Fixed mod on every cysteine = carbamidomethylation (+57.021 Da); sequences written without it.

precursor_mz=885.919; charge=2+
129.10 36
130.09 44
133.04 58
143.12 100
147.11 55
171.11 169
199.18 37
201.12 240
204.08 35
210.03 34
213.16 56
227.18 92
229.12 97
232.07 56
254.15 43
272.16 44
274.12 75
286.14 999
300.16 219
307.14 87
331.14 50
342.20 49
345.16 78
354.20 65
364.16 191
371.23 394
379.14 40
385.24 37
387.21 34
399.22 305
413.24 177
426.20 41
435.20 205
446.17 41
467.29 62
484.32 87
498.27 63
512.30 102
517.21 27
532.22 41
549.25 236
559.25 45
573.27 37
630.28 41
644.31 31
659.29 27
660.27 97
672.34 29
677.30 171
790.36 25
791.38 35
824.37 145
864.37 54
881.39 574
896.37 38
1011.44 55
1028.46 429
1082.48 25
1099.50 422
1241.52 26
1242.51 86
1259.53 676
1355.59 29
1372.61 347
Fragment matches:
147.11: y1 +K
307.14: y2 +C
364.16: y3 +G
435.20: y4 +A
549.25: y5 +N
677.30: y6 +Q
824.37: y7 +F
881.39: y8 +G
1028.46: y9 +F
1099.50: y10 +A
1259.53: y11 +C
1372.61: y12 +L
171.11: b2 +VA
286.14: b3 +D
399.22: b4 +I
512.30: b5 +L
672.34: b6 +C
129.10: y1-H2O
130.09: y1-NH3
532.22: y5-NH3
660.27: y6-NH3
864.37: y8-NH3
1011.44: y9-NH3
1082.48: y10-NH3
1242.51: y11-NH3
1355.59: y12-NH3
143.12: a2
371.23: a4
484.32: a5
199.18: internal IL-CO
201.12: internal DI-CO
204.08: internal CA-CO
227.18: internal IL
229.12: internal DI
232.07: internal CA
274.12: internal LC
300.16: internal ADI
342.20: internal DIL
345.16: internal LCA
379.14: internal CAF
387.21: internal ILC
413.24: internal ADIL
133.04: imm(C(cam))
Candidates, best first:
* VADILCAFGFQNAGCK - 0.99
Mods: only the fixed ones
Theoretical neutral mass: 1769.8229 Da
Intensity explained: 90%
Cleavages seen: 14 of 15
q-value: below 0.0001
Protein match: Uncharacterized protein (LtaPh_3618400, A0A640KW77)
Residues: 238-253
Protein's organism: Leishmania tarentolae

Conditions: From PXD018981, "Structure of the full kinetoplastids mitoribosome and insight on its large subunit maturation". The study's record names Leishmania tarentolae and Trypanosoma cruzi cruzi. Peptides were generated by digestion with trypsin. Mass spectrometer: Q Exactive.